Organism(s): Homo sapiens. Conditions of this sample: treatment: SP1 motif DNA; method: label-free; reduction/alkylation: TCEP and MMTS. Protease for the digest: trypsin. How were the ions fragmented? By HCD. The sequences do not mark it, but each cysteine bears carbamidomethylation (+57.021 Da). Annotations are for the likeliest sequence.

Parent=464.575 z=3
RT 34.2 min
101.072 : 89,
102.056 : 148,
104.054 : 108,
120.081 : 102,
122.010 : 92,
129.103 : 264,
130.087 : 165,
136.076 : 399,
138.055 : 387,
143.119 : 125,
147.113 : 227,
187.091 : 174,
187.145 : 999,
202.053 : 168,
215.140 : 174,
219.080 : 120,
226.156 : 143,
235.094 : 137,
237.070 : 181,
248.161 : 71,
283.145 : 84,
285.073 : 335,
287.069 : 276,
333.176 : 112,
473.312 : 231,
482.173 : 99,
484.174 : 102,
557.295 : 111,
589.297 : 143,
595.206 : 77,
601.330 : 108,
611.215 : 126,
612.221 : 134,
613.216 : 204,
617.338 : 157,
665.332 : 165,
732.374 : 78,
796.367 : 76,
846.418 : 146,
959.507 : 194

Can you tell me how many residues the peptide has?
12 residues.

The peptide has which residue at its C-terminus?
Lysine (K)

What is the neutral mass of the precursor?
The m/z less the proton mass (1.00728), all multiplied by 3, is 1390.703 Da.

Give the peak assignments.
{"102.056": "imm. E", "104.054": "imm. M", "129.103": "y1-H2O", "130.087": "y1-NH3", "147.113": "y1", "187.145": "a2", "215.140": "b2", "248.161": "y2", "473.312": "y4", "557.295": "y10-CH4SO^2", "589.297": "y10^2", "846.418": "y7", "959.507": "y8"}

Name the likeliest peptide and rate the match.
1. TLAM[Oxidation]LDEEPKTK - confident, 99%

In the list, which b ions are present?
b2.

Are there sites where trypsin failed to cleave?
Yes, 1; the enzyme did not cut after K10.